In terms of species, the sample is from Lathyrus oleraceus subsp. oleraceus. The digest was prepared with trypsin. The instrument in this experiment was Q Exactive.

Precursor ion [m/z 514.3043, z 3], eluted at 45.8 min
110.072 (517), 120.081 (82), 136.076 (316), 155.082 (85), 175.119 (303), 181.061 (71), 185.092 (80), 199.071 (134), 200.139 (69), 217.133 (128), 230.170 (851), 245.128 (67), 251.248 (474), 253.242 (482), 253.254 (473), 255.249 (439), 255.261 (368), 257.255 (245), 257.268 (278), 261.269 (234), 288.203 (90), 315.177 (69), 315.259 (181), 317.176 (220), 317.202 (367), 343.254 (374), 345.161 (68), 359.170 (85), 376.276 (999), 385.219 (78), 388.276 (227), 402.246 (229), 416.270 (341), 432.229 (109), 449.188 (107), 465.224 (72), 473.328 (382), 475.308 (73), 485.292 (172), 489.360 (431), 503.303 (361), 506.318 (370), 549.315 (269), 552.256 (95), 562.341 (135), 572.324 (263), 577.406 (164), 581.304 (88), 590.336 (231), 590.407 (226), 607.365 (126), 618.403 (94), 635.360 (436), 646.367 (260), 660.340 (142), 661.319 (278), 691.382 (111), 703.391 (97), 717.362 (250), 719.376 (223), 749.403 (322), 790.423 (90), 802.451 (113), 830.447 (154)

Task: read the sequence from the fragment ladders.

Neutral precursor mass: 1539.891 Da, from m/z 514.3043 at charge 3+.

y series | from C-terminus | start H2O + H+ (19.018):
y1 376.276: +357.258 = K(+229.16)
y2 489.360: +113.084 = L/I
y3 590.407: +101.047 = T
Last y -> MH+ (whole peptide): 950.49 = a gap (residues unknown)

b ions read from the N-terminal end; the starting point is a proton (1.007):
b1 343.254: +342.247 = L/I with the terminal +229.16
b2 506.318: +163.064 = Y
b3 635.360: +129.042 = E
b4 749.403: +114.043 = N

Between the cleavages of b 749.403 and y 590.407, by the precursor mass: 202.10 = a gap that may be A + M, or C + V, or T + T (this step gives no order)

Reading, N- to C-terminus: (tmt)-LYEN<202.10>TLK(tmt) (unresolved stretches are given as masses). L stands for leucine or isoleucine, which have the same mass.

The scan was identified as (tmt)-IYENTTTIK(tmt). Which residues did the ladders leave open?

202.10 Da is TT, whose residues add up to 202.095.
The peptide's calculated mass is 1539.891 Da.

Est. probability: 0.99
Peak assignments:
- 136.076: Imm-Y
- 230.170: tag ion
- 315.259: a1
- 343.254: b1
- 376.276: y1
- 489.360: y2
- 506.318: b2
- 590.407: y3
- 607.365: a3
- 635.360: b3
- 749.403: b4